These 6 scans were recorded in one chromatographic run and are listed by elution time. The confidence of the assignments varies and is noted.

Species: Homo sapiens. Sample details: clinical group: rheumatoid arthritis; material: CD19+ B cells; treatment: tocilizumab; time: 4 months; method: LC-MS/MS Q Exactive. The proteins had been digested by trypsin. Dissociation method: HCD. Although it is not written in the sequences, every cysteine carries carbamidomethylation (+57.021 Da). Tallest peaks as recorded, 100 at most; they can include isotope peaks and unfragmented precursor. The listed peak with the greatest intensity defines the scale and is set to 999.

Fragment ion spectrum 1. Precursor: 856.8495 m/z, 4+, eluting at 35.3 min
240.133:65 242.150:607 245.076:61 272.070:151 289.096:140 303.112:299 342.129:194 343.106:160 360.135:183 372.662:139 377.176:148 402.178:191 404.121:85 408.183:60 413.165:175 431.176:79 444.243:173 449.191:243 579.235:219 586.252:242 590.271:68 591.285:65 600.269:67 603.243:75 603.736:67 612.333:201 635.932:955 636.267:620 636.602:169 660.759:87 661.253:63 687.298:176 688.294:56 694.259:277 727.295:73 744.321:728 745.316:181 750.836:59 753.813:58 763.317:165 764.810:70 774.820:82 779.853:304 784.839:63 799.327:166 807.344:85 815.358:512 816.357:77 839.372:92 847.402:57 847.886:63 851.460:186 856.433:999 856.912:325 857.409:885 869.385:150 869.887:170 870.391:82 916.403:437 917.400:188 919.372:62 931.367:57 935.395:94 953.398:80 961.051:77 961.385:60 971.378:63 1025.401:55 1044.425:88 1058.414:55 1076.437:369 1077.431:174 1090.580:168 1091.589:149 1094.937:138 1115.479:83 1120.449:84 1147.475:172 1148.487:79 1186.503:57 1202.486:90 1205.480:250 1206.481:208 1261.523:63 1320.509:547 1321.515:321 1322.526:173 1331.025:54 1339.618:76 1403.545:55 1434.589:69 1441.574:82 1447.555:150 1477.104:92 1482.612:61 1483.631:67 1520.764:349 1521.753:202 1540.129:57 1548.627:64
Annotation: 449.19 y3; 586.25 y4; 687.30 y5; 744.32 y6; 372.66 y6++; 815.36 y7; 408.18 y7++; 916.40 y8; 1076.44 y9; 1205.48 y10; 603.24 y10++; 1320.51 y11; 660.76 y11++; 1548.63 y13; 774.82 y13++; 1025.40 y17++; 242.15 b2; 402.18 b3; 727.30 y6-NH3; 1058.41 y9-H2O; 1403.55 y23-NH3++; 303.11 int CAA; 360.14 int QCA; 404.12 int CQD; 816.36 y7 isotope; 917.40 y8 isotope; 1077.43 y9 isotope; 1206.48 y10 isotope; 1321.52 y11 isotope; 1322.53 y11 2nd isotope
Top hit: IQCAAGYEQSEHNVCQDIDECTAGTHNCR isolated at M+1, probability 0.65; IQCAAGYEQSEHN[Deamidated]VCQDIDECTAGTHNCR, probability 0.10; IQCAAGYEQSEHNVCQ[Deamidated]DIDECTAGTHNCR, probability 0.05; IQCAAGYEQ[Deamidated]SEHNVCQDIDECTAGTHNCR, probability 0.05

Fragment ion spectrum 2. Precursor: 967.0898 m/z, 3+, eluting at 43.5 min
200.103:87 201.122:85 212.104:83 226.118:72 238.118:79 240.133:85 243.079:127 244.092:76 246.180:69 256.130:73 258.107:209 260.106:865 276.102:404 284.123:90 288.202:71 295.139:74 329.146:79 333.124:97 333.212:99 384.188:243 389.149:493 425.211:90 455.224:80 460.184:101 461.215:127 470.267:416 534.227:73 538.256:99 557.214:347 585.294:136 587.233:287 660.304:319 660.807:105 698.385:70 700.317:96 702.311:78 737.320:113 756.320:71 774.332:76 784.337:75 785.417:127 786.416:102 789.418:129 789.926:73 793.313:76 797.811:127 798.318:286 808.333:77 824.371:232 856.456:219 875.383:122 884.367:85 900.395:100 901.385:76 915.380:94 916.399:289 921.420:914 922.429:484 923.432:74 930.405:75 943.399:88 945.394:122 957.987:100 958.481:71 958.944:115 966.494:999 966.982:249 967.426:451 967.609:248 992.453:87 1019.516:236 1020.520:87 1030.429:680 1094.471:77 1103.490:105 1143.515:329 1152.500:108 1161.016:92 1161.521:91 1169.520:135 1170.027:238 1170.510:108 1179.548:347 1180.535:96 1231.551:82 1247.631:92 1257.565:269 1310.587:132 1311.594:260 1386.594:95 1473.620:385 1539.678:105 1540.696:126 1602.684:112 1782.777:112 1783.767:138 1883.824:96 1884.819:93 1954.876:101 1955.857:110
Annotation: 246.18 y2; 333.21 y3; 470.27 y4; 585.29 y5; 698.39 y6; 785.42 y7; 856.46 y8; 1019.52 y9; 1179.55 y10; 1310.59 y11; 1539.68 y13; 1782.78 y15; 1883.82 y16; 1954.88 y17; 1170.03 y21++; 260.11 b2; 389.15 b3; 460.18 b4; 945.39 b9; 1161.02 y21-H2O++; 1311.59 y24-H2O++; 243.08 b2-NH3; 238.12 int PSA-H2O; 256.13 int PSA; 329.15 int QEA; 786.42 y7 isotope; 1020.52 y9 isotope; 1161.52 y21-H2O++ isotope; 1783.77 y15 isotope; 1884.82 y16 isotope
Top hit: MQEATPSAQ[Deamidated]ATNETQMCYASLDHSVK, probability 0.65; MQEATPSAQATNETQMCYASLDHSVK isolated at M+1, probability 0.35
A deamidated peptide is hard to tell from a heavier isotope of the unmodified one.

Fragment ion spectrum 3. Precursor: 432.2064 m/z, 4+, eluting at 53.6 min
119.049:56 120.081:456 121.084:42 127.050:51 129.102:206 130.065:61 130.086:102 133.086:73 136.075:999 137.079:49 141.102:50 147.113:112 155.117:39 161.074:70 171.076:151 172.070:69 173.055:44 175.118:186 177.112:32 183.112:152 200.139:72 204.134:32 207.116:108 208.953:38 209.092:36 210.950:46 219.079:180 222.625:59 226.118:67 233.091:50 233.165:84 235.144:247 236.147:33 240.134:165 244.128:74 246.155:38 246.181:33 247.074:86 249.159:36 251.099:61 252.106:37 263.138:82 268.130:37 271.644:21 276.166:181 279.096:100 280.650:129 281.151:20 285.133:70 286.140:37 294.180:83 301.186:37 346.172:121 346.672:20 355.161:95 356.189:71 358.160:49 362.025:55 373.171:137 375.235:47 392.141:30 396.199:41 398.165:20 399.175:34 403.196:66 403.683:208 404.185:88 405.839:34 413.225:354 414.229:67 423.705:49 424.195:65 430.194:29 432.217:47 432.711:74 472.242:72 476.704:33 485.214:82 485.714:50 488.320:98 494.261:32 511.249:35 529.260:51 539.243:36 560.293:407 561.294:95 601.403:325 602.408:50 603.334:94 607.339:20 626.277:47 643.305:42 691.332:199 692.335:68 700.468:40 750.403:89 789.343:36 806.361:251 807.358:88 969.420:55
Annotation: 175.12 y1; 276.17 y2; 413.23 y3; 207.12 y3++; 560.29 y4; 280.65 y4++; 691.33 y5; 346.17 y5++; 806.36 y6; 403.68 y6++; 969.42 y7; 485.21 y7++; 403.20 y13++++; 244.13 b2; 373.17 b3; 472.24 b4; 529.26 b5; 643.31 b6; 396.20 y3-NH3; 271.64 y4-H2O++; 476.70 y7-NH3++; 226.12 b2-H2O; 355.16 b3-H2O; 511.25 b5-H2O; 626.28 b6-NH3; 172.07 int GN; 219.08 int DM-CO; 247.07 int DM; 268.13 int EVG-H2O; 279.10 int YD; 285.13 int FH; 286.14 int EVG; 120.08 imm(F); 136.08 imm(Y); 121.08 imm(F) isotope; 137.08 imm(Y) isotope; 281.15 y4++ isotope; 346.67 y5++ isotope; 404.19 y6++ isotope; 414.23 y3 isotope; 485.71 y7++ isotope; 561.29 y4 isotope; 692.34 y5 isotope; 807.36 y6 isotope
Top hit: DKEVGNLYDMFHTR isolated at M+1, probability 0.90

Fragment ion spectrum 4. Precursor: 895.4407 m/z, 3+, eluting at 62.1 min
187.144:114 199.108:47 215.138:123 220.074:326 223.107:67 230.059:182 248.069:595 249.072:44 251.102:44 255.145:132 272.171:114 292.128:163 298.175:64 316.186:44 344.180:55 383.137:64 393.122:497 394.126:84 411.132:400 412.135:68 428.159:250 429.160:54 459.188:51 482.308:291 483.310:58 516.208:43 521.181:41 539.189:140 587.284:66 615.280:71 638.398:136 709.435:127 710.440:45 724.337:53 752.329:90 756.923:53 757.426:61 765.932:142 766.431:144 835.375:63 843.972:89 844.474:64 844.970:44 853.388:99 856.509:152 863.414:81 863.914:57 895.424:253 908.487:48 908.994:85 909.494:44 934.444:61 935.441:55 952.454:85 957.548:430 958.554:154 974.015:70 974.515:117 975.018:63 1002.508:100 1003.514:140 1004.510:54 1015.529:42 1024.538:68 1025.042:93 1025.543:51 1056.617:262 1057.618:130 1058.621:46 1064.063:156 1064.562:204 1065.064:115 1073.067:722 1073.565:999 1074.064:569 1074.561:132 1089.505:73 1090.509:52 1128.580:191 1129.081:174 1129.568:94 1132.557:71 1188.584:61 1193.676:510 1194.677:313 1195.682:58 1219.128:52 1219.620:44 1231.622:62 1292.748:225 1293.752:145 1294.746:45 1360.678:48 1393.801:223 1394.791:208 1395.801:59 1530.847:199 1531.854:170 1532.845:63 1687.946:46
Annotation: 272.17 y2; 482.31 y4; 638.40 y6; 709.44 y7; 856.51 y8; 957.55 y9; 1056.62 y10; 1193.68 y11; 1292.75 y12; 1393.80 y13; 1530.85 y14; 765.93 y14++; 843.97 y16++; 908.49 y17++; 974.02 y18++; 1024.54 y19++; 1073.07 y20++; 248.07 b2; 411.13 b3; 539.19 b4; 255.15 y2-NH3; 756.92 y14-H2O++; 1015.53 y19-H2O++; 1064.06 y20-H2O++; 1128.58 y21-NH3++; 230.06 b2-H2O; 393.12 b3-H2O; 521.18 b4-H2O; 220.07 a2; 383.14 a3; 199.11 int PT; 223.11 int SY-CO; 251.10 int SY; 292.13 int YQ; 459.19 int PTME; 516.21 int PTMEG; 615.28 int PTMEGV; 249.07 b2 isotope; 394.13 b3-H2O isotope; 412.14 b3 isotope; 483.31 y4 isotope; 710.44 y7 isotope; 757.43 y14-H2O++ isotope; 766.43 y14++ isotope; 844.47 y16++ isotope; 844.97 y16++ 2nd isotope; 908.99 y17++ isotope; 909.49 y17++ 2nd isotope; 958.55 y9 isotope; 974.52 y18++ isotope; 975.02 y18++ 2nd isotope; 1025.04 y19++ isotope; 1025.54 y19++ 2nd isotope; 1057.62 y10 isotope; 1058.62 y10 2nd isotope; 1064.56 y20-H2O++ isotope; 1065.06 y20-H2O++ 2nd isotope; 1073.57 y20++ isotope; 1074.06 y20++ 2nd isotope; 1074.56 y20++ 3rd isotope; 1129.08 y21-NH3++ isotope; 1194.68 y11 isotope; 1195.68 y11 2nd isotope; 1293.75 y12 isotope; 1294.75 y12 2nd isotope; 1531.85 y14 isotope; 1532.85 y14 2nd isotope
Top hit: CSYQPTMEGVHTVHVTFAGVPIPR isolated at M+1, probability 0.90

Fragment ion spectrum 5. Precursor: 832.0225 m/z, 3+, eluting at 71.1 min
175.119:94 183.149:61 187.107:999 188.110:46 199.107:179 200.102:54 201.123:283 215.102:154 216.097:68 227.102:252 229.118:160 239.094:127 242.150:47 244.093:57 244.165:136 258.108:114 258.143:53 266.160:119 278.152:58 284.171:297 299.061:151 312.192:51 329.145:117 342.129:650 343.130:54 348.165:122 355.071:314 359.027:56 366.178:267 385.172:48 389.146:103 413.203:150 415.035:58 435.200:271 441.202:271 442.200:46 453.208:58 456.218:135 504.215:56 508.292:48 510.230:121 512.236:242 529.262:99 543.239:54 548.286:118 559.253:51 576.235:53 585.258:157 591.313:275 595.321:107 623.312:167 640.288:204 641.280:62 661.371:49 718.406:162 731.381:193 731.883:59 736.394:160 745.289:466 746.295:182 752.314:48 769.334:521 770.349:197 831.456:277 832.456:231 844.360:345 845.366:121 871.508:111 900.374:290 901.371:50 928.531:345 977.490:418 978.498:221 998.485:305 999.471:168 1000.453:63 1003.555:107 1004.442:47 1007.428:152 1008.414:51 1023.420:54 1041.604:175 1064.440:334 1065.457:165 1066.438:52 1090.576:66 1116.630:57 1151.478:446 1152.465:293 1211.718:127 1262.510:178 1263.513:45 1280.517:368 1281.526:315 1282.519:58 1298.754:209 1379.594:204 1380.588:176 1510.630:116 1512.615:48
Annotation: 284.17 y2; 200.10 y3++; 456.22 y4; 585.26 y5; 745.29 y6; 844.36 y7; 1007.43 y8; 504.22 y8++; 1064.44 y9; 1151.48 y10; 576.24 y10++; 1280.52 y11; 1379.59 y12; 1510.63 y13; 215.10 b2; 441.20 b4; 266.16 y2-H2O; 1262.51 y11-H2O; 187.11 a2; 413.20 a4; 329.15 int AQE; 342.13 int PED; 389.15 int QEM; 512.24 int PEDVA; 640.29 int PEDVAQ; 188.11 a2 isotope; 343.13 int PED isotope; 746.30 y6 isotope; 845.37 y7 isotope; 1263.51 y11-H2O isotope; 1281.53 y11 isotope; 1282.52 y11 2nd isotope; 1380.59 y12 isotope
Top hit: DVPEDVAQEMVESGYVCEGDHK isolated at M+1, probability 0.90

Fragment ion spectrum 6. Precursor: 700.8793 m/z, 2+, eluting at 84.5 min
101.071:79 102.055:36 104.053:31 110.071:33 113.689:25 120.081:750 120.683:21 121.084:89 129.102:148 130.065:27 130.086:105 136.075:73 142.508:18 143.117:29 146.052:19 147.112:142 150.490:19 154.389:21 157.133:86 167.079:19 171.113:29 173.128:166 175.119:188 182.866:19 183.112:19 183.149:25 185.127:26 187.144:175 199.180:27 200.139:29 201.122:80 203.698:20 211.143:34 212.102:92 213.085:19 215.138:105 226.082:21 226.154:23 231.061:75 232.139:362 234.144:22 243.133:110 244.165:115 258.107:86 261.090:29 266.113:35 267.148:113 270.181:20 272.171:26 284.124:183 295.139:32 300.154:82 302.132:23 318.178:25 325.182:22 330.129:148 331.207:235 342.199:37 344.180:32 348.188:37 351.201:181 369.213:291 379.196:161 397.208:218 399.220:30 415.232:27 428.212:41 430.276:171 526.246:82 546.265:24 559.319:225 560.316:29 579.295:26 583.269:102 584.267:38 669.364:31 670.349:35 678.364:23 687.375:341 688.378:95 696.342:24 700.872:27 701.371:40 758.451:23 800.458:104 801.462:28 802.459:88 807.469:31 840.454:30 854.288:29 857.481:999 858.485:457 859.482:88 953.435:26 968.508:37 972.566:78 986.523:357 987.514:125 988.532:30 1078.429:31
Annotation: 175.12 y1; 232.14 y2; 331.21 y3; 430.28 y4; 559.32 y5; 687.38 y6; 800.46 y7; 857.48 y8; 986.52 y9; 302.13 b3; 669.36 y6-H2O; 670.35 y6-NH3; 840.45 y8-NH3; 968.51 y9-H2O; 284.12 b3-H2O; 397.21 b4-H2O; 526.25 b5-H2O; 583.27 b6-H2O; 102.06 a1; 700.87 precursor++; 143.12 int GL-CO; 171.11 int GL; 187.14 int TL-CO; 215.14 int TL; 243.13 int LE; 258.11 int QE; 300.15 int LEG; 344.18 int TLE; 428.21 int EGLQ; 101.07 imm(Q); 560.32 y5 isotope; 584.27 b6-H2O isotope; 688.38 y6 isotope; 701.37 precursor++ isotope; 801.46 y7 isotope; 858.49 y8 isotope; 859.48 y8 2nd isotope
Top hit: Q[Deamidated]ATLEGLQEVVGR, probability 0.70; QATLEGLQEVVGR isolated at M+1, probability 0.20
A deamidated peptide is hard to tell from a heavier isotope of the unmodified one.